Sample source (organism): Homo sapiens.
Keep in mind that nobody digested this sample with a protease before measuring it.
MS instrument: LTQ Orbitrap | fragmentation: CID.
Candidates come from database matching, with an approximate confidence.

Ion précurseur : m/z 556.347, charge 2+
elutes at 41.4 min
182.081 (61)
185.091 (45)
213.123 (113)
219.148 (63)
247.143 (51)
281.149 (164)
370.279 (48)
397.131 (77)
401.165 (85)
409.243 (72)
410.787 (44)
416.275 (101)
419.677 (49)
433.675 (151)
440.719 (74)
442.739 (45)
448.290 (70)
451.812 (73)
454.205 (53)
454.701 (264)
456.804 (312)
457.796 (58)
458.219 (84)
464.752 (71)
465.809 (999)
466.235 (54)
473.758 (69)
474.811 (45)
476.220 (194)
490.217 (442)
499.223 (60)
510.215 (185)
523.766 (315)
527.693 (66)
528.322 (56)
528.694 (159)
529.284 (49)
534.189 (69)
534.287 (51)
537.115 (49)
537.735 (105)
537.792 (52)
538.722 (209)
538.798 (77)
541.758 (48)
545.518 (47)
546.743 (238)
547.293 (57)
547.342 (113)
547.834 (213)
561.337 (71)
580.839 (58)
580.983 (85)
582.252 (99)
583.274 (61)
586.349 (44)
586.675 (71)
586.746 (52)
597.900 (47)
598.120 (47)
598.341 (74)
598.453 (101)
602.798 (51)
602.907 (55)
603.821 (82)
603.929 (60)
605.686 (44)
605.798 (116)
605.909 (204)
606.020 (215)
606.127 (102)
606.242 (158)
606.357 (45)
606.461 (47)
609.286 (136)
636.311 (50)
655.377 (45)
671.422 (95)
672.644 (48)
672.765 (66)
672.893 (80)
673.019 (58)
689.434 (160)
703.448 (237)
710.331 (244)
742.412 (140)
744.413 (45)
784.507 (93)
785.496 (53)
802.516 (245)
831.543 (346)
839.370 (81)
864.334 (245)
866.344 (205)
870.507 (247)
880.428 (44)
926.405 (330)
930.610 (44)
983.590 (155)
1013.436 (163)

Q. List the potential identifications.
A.
1. KIKSFVKVY | very high, 99%

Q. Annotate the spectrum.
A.
465.809 → b8²⁺
831.543 → b7
456.804 → b8-H2O²⁺
870.507 → y7
703.448 → b6
547.834 → precursor-NH3²⁺
281.149 → y2
983.590 → y8
742.412 → y6
547.342 → precursor-H2O²⁺
416.275 → b7²⁺
409.243 → y3
182.081 → y1
370.279 → b3
655.377 → y5
930.610 → b8

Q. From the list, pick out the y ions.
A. y1, y2, y3, y5, y6, y7 and y8.

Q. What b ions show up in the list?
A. b3, b6, b7 and b8.

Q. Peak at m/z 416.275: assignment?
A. Peak m/z 416.275 -> b7²⁺: the first 7 residues (KIKSFVK), charge 2+.